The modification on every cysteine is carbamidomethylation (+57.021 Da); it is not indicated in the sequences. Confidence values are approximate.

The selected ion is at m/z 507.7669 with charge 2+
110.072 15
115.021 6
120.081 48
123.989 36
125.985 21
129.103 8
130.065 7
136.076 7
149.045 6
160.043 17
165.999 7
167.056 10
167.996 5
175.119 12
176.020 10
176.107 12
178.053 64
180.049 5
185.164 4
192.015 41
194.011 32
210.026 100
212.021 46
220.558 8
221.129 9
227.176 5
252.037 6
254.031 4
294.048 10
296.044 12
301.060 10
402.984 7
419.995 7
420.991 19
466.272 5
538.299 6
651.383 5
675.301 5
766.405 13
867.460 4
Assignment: FTDLIYSR, near certain, 99%
Mods: none; Theoretical neutral mass: 1013.5182 Da; Precursor error: +1.0 ppm; Intensity explained: 16%; Cleavages seen: 5 of 7; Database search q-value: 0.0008; Observed mass: 1013.519 Da
Marked peaks: 175.119 is y1; 538.299 is y4; 651.383 is y5; 766.405 is y6; 867.460 is y7; 221.129 is a2; 120.081 is immonium F; 136.076 is immonium Y

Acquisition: Protease used: trypsin. MS used: Orbitrap Fusion. Processing: isotope clusters collapsed and converted to charge 1; other peaks left as measured.